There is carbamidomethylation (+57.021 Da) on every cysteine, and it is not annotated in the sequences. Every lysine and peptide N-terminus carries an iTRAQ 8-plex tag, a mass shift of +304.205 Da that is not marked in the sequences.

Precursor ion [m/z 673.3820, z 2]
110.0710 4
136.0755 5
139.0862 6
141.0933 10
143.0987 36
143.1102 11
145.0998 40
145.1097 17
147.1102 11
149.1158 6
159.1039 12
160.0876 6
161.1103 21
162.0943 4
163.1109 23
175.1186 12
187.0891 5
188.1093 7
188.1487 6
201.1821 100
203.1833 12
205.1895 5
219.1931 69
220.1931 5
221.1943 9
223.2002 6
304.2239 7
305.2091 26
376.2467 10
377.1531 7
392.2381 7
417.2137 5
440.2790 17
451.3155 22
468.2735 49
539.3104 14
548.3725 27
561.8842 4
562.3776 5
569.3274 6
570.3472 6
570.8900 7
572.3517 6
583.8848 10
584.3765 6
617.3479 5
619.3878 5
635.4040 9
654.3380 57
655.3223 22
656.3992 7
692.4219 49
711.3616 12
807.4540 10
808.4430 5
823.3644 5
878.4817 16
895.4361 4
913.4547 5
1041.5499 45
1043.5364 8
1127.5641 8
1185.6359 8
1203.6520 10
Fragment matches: 136.08: imm. Y | 305.21: cleaved tag | 440.28: a1+ | 451.32: y1+ | 468.27: b1+ | 539.31: b2+ | 635.40: y3+ | 654.34: b3+ | 692.42: y4+ | 711.36: b4+ | 807.45: y5+ | 878.48: y6+ | 895.44: b6+
Possible identities:
1. YADGPSK	98%
Modified residues: only the fixed ones
Formula: C46[13C]14H96N14[15N]2O18
Calculated mass: 1344.7499 Da
Matched intensity: 30%
Bonds covered: 5 of 6
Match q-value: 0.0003
From protein: Phosphoglycerate mutase (C7M84_013057, A0A3R7LY50)
Location: 194-200
Taxon: Penaeus vannamei

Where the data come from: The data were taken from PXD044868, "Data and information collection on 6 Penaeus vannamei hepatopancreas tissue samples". The sample under study is from Penaeus vannamei. Recorded for this sample: material: hepatopancreas; treatment: white spot syndrome virus infection; time: 12 h post infection. Protein digestion was performed with trypsin. Note that the instrument was Q Exactive HF.